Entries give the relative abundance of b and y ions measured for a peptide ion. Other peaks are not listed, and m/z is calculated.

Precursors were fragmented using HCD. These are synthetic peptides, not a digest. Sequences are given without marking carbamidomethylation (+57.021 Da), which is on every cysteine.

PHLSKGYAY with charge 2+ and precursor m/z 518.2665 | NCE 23
182.08 16 y1
235.12 96 b2
253.12 14 y2
348.20 11 b3
392.21 5 b7^2+
427.73 51 b8^2+
435.24 3 b4
469.74 100 y8^2+
563.33 5 b5
601.30 3 y5
620.35 7 b6
688.33 25 y6
783.41 11 b7
801.41 73 y7
854.45 10 b8
938.47 8 y8

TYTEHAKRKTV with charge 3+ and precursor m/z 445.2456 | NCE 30
110.07 3 imm H
219.13 1 y2
265.12 7 b2
347.23 1 y3
351.73 1 y6^2+
420.26 27 y7^2+
484.79 7 y8^2+
503.33 2 y4
535.31 100 y9^2+
558.30 3 b9^2+
608.83 5 b10^2+
616.84 39 y10^2+
631.42 4 y5
702.46 10 y6
839.52 5 y7

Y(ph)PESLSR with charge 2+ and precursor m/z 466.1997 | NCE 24
175.12 6 y1
262.15 13 y2
296.16 1 y5^2+
341.09 36 b2
344.68 100 y6^2+
375.24 13 y3
462.27 39 y4
470.13 4 b3
557.16 4 b4
591.31 39 y5
670.25 1 b5
688.36 13 y6

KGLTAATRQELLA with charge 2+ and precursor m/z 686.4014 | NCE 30
186.12 9 b2
203.14 16 y2
299.21 19 b3
400.26 8 b4
464.27 5 b9^2+
471.29 10 b5
528.79 56 b10^2+
542.33 6 b6
585.34 100 b11^2+
641.88 81 b12^2+
643.38 3 b7
729.43 5 y6
799.48 4 b8
830.47 16 y7
901.51 29 y8
927.54 2 b9
972.55 35 y9
1056.58 11 b10
1073.59 41 y10
1169.66 10 b11
1186.68 12 y11
1243.70 39 y12

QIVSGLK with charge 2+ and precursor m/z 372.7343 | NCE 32
147.11 58 y1
242.15 3 b2
252.16 3 y5^2+
260.20 14 y2
317.22 26 y3
404.25 100 y4
503.32 61 y5
598.36 2 b6
616.40 4 y6

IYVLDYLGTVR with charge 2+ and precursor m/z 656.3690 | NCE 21
175.12 4 y1
274.19 3 y2
277.15 100 b2
375.24 8 y3
376.22 66 b3
432.26 40 y4
489.31 16 b4
518.30 17 y9^2+
545.34 19 y5
599.83 10 y10^2+
604.33 15 b5
708.40 26 y6
767.40 12 b6
823.43 65 y7
880.48 13 b7
936.51 86 y8
937.50 33 b8
1035.58 94 y9
1198.65 8 y10

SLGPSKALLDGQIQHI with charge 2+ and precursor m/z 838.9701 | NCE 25
201.12 6 b2
258.14 5 b3
269.16 100 y2
397.22 30 y3
442.23 4 b5
510.30 14 y4
570.32 19 b6
584.32 8 b12^2+
640.86 4 b13^2+
641.36 23 b7
695.38 49 y6
704.89 5 b14^2+
710.40 25 y13^2+
738.91 77 y14^2+
754.45 19 b8
773.42 74 b15^2+
795.45 3 y15^2+
810.41 28 y7
867.53 17 b9
923.49 23 y8
982.56 37 b10
1036.58 26 y9
1107.62 29 y10
1167.64 15 b12
1235.71 5 y11
1280.72 19 b13
1322.74 3 y12
1408.78 29 b14

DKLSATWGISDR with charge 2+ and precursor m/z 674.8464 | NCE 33
175.12 22 y1
244.13 38 b2
290.15 2 y2
357.21 33 b3
377.18 10 y3
444.25 7 b4
490.26 3 y4
515.28 6 b5
547.28 25 y5
616.33 3 b6
617.33 10 y11^2+
733.36 27 y6
802.41 2 b7
834.41 36 y7
905.45 33 y8
992.48 100 y9
1105.56 53 y10

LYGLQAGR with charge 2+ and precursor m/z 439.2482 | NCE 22
232.14 2 y2
277.15 27 b2
303.18 6 y3
334.18 11 b3
382.71 12 y7^2+
431.24 18 y4
447.26 2 b4
544.32 5 y5
601.34 100 y6
764.40 14 y7

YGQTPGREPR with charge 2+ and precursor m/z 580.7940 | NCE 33
175.12 8 y1
221.09 2 b2
272.17 100 y2
349.15 5 b3
356.20 5 y6^2+
401.21 1 y3
406.72 2 y7^2+
450.20 4 b4
470.75 2 y8^2+
499.26 2 y9^2+
711.39 4 y6
760.37 4 b7
889.42 57 b8
986.47 2 b9

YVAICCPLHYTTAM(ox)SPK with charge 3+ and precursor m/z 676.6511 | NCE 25
244.17 3 y2
263.14 25 b2
334.18 12 b3
447.26 1 b4
607.29 1 b5
631.32 3 y11^2+
711.33 6 y12^2+
751.37 1 y7
791.35 32 y13^2+
847.89 19 y14^2+
883.41 100 y15^2+
914.43 3 y8
932.94 4 y16^2+
1051.49 1 y9
1261.62 2 y11